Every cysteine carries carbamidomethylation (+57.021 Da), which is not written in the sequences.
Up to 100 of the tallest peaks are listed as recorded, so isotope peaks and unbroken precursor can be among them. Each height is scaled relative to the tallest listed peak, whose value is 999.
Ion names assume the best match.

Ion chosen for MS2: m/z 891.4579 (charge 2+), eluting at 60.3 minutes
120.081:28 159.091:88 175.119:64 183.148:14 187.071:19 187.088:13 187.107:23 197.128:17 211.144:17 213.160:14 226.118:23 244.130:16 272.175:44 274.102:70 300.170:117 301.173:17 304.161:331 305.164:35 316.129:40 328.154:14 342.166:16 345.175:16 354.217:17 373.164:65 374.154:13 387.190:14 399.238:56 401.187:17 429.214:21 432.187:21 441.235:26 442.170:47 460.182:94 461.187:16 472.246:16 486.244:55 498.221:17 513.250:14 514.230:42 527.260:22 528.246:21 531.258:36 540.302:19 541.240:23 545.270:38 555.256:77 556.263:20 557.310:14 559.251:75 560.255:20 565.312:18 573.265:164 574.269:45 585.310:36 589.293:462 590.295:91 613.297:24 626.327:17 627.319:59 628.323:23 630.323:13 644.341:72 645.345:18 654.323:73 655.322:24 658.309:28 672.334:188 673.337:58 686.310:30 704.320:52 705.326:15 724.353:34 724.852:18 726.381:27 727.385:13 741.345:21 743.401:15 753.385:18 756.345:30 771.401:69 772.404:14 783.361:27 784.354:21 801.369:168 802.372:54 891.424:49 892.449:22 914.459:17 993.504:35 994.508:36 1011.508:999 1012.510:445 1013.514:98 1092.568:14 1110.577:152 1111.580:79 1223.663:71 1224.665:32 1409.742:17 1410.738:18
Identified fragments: 175.12 [y1 +R] | 304.16 [y2 +E] | 589.29 [y5 +GLD] | 704.32 [y6 +N[Deamidated]] | 801.37 [y7 +P] | 914.46 [y8 +L] | 1011.51 [y9 +P] | 1110.58 [y10 +V] | 1223.66 [y11 +L] | 1409.74 [y12 +W] | 187.11 [b2 +VS] | 244.13 [b3 +G] | 559.25 [b5 +EW] | 672.33 [b6 +L] | 771.40 [b7 +V] | 686.31 [y6-H2O] | 783.36 [y7-H2O] | 784.35 [y7-NH3] | 993.50 [y9-H2O] | 1092.57 [y10-H2O] | 226.12 [b3-H2O] | 541.24 [b5-H2O] | 654.32 [b6-H2O] | 753.39 [b7-H2O] | 531.26 [a5] | 644.34 [a6] | 183.15 [int. PL-CO] | 187.07 [int. GE] | 197.13 [int. VP] | 211.14 [int. PL] | 213.16 [int. LV] | 272.18 [int. WL-CO] | 274.10 [int. SGE] | 300.17 [int. WL] | 316.13 [int. EW] | 399.24 [int. WLV] | 429.21 [int. EWL] | 460.18 [int. SGEW] | 498.22 [int. PN[Deamidated]GLD] | 159.09 [imm(W)] | 301.17 [int. WL 13C] | 305.16 [y2 13C] | 461.19 [int. SGEW 13C] | 560.26 [b5 13C] | 590.30 [y5 13C] | 645.35 [a6 13C] | 655.32 [b6-H2O 13C] | 673.34 [b6 13C] | 705.33 [y6 13C] | 772.40 [b7 13C] | 802.37 [y7 13C] | 994.51 [y9-H2O 13C] | 1012.51 [y9 13C] | 1013.51 [y9 13C2] | 1111.58 [y10 13C] | 1224.67 [y11 13C] | 1410.74 [y12 13C]
Top hit: VSGEWLVPLPN[Deamidated]GLDER (confidence 99%)
Mods: deamidation on N11 | Elemental formula: C80H124N20O26 | Calculated mass: 1780.8996 Da | Share of listed intensity explained: 79% | Backbone bonds with an ion: 12 of 15 | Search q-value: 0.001

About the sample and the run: Cleavage enzyme: trypsin. Acquired on Q Exactive with HCD.